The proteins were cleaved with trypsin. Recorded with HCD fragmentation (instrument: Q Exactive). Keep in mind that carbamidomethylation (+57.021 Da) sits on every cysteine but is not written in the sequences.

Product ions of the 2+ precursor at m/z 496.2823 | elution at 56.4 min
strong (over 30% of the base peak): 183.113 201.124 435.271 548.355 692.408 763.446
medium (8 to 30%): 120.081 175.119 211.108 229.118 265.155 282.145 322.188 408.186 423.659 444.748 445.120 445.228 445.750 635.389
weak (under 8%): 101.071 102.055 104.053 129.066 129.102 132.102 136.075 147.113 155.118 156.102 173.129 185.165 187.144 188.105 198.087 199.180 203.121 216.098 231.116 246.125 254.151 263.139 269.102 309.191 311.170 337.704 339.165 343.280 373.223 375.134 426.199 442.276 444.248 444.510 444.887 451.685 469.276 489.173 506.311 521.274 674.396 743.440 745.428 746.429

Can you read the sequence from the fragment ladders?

A precursor at m/z 496.2823 with charge 2+ means a neutral mass of 990.550 Da.

Reading from the C-terminal end, the y series starts at water plus a proton (19.018):
y1 175.119: +156.101 = R
y2 322.188: +147.069 = F
y3 435.271: +113.083 = L/I
y4 548.355: +113.084 = L/I
y5 635.389: +87.034 = S
y6 692.408: +57.019 = G
y7 763.446: +71.038 = A
From: last y ion; to: whole peptide (MH+); difference: 228.11 = a gap (could be D + L/I, or E + V, or M + P, in either order)

Partial sequence: <228.11>AGSLLFR. I and L are not distinguished.

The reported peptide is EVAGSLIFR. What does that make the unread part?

- EV: calculated 228.111, observed 228.11
Its calculated mass is 990.550 Da, and the precursor gives 990.550.

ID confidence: near certain, 99%
Labelled peaks: internal AG-CO = 101.071 | a1 = 102.055 | imm F = 120.081 | internal AG = 129.066 | y1 = 175.119 | internal AGS-H2O = 198.087 | a2 = 201.124 | b2-H2O = 211.108 | internal AGS = 216.098 | b2 = 229.118 | b3-H2O = 282.145 | y5-H2O 2+ = 309.191 | y2 = 322.188 | y6-H2O 2+ = 337.704 | b4-H2O = 339.165 | y7-H2O 2+ = 373.223 | b5-H2O = 426.199 | y3 = 435.271 | y4 = 548.355 | y5 = 635.389 | y6-H2O = 674.396 | y6 = 692.408 | y7 = 763.446